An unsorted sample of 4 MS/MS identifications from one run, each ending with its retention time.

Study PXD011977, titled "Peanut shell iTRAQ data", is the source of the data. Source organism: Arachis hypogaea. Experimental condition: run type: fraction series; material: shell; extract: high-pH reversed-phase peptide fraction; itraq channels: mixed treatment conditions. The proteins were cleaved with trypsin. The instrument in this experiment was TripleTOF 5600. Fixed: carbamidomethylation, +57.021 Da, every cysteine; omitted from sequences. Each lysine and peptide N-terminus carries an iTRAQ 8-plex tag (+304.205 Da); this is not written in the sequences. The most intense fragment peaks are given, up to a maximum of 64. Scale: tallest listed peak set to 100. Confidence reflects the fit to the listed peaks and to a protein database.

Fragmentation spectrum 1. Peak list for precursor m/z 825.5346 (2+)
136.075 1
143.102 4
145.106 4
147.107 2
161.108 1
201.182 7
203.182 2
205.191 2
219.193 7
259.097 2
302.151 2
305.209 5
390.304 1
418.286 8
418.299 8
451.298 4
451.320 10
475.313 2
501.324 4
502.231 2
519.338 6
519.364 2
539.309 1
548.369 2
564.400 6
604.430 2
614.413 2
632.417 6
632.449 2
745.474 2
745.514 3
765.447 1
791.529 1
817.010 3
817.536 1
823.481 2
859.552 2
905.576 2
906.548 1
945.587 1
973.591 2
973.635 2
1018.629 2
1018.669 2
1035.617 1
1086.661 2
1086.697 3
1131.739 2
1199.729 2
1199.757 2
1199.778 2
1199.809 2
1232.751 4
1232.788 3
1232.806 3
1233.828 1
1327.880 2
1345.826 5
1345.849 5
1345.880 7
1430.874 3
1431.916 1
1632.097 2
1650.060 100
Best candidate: LTIINNLLK (confidence 0.99)
Assignments:
y1	451.32
b1	418.30
y2	564.40
b3	632.42
b2	519.34
b2-H2O	501.32
b7	1086.70
y8	1232.79
b4	745.51
y7	1131.74
b6	973.59
b5	859.55
b3-H2O	614.41
y5	905.58
b8	1199.76
y6	1018.67
a3	604.43
a1	390.30
y4	791.53
Retention time: 48.0 min

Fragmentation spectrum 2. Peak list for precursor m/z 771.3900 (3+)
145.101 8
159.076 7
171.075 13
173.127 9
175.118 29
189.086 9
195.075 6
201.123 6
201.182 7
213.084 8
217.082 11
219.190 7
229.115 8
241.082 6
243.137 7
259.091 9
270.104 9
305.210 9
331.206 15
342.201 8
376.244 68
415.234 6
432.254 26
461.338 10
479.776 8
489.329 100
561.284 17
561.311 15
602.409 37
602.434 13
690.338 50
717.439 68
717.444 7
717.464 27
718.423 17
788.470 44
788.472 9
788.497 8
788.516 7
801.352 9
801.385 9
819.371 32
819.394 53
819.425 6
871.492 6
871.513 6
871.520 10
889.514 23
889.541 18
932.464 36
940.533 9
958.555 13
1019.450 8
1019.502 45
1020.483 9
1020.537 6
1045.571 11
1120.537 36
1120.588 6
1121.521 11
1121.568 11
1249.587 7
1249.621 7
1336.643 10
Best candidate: ALIDATSSETSLEEETGVR (confidence 0.99)
Assignments:
b2	489.33
b1	376.24
y7	819.39
y6	690.34
y9	1019.50
b3	602.41
y8	932.46
y10	1120.54
y1	175.12
y4	432.25
b6	889.54
y3	331.21
b7-H2O	958.56
internal TS-H2O	171.08
internal SE	217.08
b8-H2O	1045.57
y12	1336.64
a2	461.34
b6-H2O	871.52
b5	788.47
internal EE	259.09
y7-H2O	801.39
internal SL-CO	173.13
internal TS	189.09
tag ion	305.21
internal ID	229.12
internal LID	342.20
y11	1249.59
internal TG	159.08
b4	717.44
internal SL	201.12
internal EE-H2O	241.08
y4-NH3	415.23
Retention time: 29.0 min

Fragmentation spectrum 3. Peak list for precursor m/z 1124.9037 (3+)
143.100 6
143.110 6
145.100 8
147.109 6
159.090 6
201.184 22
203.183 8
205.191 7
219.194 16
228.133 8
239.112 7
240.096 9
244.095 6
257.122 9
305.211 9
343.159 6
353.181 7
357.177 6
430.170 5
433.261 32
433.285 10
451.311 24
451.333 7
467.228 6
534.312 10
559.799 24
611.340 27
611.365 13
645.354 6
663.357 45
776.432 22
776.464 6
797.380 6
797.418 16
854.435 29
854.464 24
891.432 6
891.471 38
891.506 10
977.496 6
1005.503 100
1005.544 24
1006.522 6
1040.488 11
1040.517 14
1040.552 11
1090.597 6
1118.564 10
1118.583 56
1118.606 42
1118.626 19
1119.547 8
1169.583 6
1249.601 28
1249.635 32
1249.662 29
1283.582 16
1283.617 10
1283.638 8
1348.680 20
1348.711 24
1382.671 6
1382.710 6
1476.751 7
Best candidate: QTEIDNLMVQQLDGTVNEWGWCK (confidence 0.99)
Assignments:
b6	1005.50
b3	663.36
b7	1118.61
b5	891.47
b8	1249.64
b1	433.26
y4	854.44
y2	611.34
b9	1348.71
y1	451.31
b4	776.43
y3	797.42
y5	1040.52
y7	1283.62
b2	534.31
tag ion	305.21
internal QQ	257.12
internal NL	228.13
y16-NH3(2+)	1119.55
b10	1476.75
immonium W	159.09
b3-H2O	645.35
internal IDN	343.16
y8	1382.67
a7	1090.60
y6	1169.58
internal NEW	430.17
Retention time: 54.5 min

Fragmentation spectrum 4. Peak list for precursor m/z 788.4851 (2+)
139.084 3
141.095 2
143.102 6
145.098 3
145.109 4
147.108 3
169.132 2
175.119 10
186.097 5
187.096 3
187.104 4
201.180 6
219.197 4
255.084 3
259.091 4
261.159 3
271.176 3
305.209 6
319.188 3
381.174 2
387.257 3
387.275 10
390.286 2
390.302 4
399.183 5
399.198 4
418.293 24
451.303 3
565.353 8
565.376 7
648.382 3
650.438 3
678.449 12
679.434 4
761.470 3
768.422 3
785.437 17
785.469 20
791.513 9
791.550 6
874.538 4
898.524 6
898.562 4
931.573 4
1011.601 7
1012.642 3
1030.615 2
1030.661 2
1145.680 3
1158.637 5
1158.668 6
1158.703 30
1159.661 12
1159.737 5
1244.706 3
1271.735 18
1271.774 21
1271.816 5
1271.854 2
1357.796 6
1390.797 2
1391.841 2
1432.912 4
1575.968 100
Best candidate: IFLIPVSDVIR (confidence 0.99)
Assignments:
p	1575.97
y10	1158.70
b1	418.29
y7	785.44
b3	678.45
y3	387.28
y1	175.12
y9	1011.60
b2	565.38
y8	898.52
a1	390.30
y7-NH3	768.42
y2-NH3	271.18
Retention time: 53.3 min